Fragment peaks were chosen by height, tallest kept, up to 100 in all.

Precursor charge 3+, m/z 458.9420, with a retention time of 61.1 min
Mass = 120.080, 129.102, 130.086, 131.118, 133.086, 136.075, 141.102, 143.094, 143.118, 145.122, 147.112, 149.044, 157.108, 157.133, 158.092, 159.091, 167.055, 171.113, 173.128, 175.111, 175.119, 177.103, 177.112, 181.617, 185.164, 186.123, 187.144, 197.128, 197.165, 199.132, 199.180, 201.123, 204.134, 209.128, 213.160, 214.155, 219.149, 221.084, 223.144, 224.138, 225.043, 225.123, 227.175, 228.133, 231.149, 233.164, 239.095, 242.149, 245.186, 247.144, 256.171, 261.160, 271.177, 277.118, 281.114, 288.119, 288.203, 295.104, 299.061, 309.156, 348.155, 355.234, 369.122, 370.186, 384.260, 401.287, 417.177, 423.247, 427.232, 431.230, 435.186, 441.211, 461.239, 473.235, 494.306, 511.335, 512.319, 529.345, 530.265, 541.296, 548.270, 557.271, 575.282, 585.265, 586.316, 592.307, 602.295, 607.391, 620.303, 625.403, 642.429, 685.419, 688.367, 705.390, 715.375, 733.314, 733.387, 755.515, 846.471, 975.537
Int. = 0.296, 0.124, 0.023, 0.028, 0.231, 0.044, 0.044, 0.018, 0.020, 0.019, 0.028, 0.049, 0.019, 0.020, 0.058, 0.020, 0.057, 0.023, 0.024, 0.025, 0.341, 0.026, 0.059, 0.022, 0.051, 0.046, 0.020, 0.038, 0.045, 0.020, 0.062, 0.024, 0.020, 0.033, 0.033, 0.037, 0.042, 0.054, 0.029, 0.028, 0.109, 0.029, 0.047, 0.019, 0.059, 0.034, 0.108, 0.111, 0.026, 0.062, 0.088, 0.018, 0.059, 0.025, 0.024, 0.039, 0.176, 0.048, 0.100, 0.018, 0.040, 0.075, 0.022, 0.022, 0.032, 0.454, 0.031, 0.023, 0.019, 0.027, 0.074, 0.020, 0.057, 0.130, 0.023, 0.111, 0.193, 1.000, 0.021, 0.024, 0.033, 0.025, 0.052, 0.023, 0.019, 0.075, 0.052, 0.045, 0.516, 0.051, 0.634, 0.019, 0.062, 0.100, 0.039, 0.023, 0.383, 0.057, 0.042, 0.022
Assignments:
120.080: F immonium
157.108: y1-H2O
158.092: y1-NH3
175.119: y1
199.180: LL-CO internal
214.155: LQ-CO internal
227.175: LL internal
233.164: FL-CO internal
242.149: LQ internal
261.160: FL internal
271.177: y2-NH3
277.118: EF internal
288.119: SAE internal
288.203: y2
348.155: AEF internal
355.234: LLQ internal
384.260: y3-NH3
401.287: y3
435.186: SAEF internal
461.239: AEFL internal
473.235: b4
511.335: y4-H2O
512.319: y4-NH3
529.345: y4
592.307: a5
602.295: b5-H2O
620.303: b5
625.403: y5-NH3
642.429: y5
705.390: a6
715.375: b6-H2O
733.387: b6
755.515: y6
846.471: b7
Call: K(+57.02)SAEFLLQLLR, very weak, 35%; else (+57.02)-KSAEFLLQLLR, very weak, 20%; else KSAE(+57.02)FLLQLLR, very weak, 15%; else anything else, very weak, 30%
Positional isomers that this scan does not fully resolve.
Observed mass: 1373.804 Da

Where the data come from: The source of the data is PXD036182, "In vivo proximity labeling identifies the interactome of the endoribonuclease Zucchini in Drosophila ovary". Organism(s): Drosophila melanogaster. Conditions of this sample: material: ovary; genotype: transgenic Zucchini-TurboID; treatment: bait: Zucchini-TurboID; extract: streptavidin-enriched biotinylated peptides. The digest was prepared with trypsin. Instrument and fragmentation method: Orbitrap Eclipse, HCD.